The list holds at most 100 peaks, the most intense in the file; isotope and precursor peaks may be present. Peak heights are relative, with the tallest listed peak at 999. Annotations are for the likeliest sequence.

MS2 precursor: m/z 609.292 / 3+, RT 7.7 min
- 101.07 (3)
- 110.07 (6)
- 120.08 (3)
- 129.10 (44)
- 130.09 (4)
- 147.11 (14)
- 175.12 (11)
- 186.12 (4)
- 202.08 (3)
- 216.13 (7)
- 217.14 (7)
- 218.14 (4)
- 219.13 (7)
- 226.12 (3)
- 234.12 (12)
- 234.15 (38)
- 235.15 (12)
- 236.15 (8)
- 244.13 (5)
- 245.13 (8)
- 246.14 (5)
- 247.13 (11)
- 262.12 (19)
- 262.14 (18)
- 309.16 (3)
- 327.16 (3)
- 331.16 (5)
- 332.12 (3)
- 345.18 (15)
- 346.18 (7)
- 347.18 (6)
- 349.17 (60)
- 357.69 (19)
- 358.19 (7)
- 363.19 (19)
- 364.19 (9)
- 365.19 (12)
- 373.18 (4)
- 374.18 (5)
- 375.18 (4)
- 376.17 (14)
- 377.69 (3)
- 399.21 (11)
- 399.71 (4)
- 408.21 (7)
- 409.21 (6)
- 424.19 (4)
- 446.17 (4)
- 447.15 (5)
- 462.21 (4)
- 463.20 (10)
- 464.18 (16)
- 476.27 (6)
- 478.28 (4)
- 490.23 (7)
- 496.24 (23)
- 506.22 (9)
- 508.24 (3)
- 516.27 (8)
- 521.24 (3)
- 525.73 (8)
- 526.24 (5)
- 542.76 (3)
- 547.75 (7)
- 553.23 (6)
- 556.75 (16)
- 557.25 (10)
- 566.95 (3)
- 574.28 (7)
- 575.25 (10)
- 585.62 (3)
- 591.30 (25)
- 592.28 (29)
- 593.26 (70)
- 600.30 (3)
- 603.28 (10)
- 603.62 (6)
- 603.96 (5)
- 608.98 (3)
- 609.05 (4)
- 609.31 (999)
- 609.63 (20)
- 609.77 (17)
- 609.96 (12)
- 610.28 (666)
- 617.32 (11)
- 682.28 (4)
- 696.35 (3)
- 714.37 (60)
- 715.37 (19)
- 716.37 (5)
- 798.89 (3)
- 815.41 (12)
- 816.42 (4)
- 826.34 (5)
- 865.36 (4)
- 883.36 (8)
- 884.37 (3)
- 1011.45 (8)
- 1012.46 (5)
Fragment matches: 175.12 y1 | 516.27 y4 | 617.32 y5 | 309.16 y5(2+) | 714.37 y6 | 357.69 y6(2+) | 815.41 y7 | 408.21 y7(2+) | 798.89 y15(2+) | 424.19 b5 | 553.23 b6 | 682.28 b7 | 826.34 b9 | 883.36 b10 | 1011.45 b11 | 506.22 b11(2+) | 556.75 b12(2+) | 600.30 y5-NH3 | 696.35 y6-H2O | 349.17 y6-NH3(2+) | 399.21 y7-H2O(2+) | 865.36 b10-H2O | 547.75 b12-H2O(2+) | 101.07 a2 | 603.28 p-H2O(3+) | 202.08 internal-GSG | 110.07 immonium H | 120.08 immonium F | 358.19 y6(2+) M+1 | 399.71 y7-H2O(2+) M+1 | 557.25 b12(2+) M+1 | 603.62 p-H2O(3+) M+1 | 603.96 p-H2O(3+) M+2 | 715.37 y6 M+1 | 816.42 y7 M+1 | 884.37 b10 M+1 | 1012.46 b11 M+1
Peptide: AGTGHEEGSGKTPTGHFR, probability 99%
Modifications: none
Molecular formula: C76H116N26O27
Calculated monoisotopic mass: 1824.8503 Da
Intensity explained: 14%
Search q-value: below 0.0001
Organism: Akkermansia muciniphila
Precursor neutral mass: 1824.854 Da
Stretches of unproven order: A1-T3, G4-H5, G8-S9, G15-F17

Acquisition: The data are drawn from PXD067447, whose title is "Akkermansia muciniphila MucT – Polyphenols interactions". Sampled organism(s): Akkermansia muciniphila ATCC BAA-835. Experimental condition: strain: MucT (ATCC BAA-835); material: cells; medium: basal medium; treatment: vehicle control; time: 21 h. The protease used was trypsin. Spectra were recorded on Orbitrap Exploris 480 using HCD fragmentation.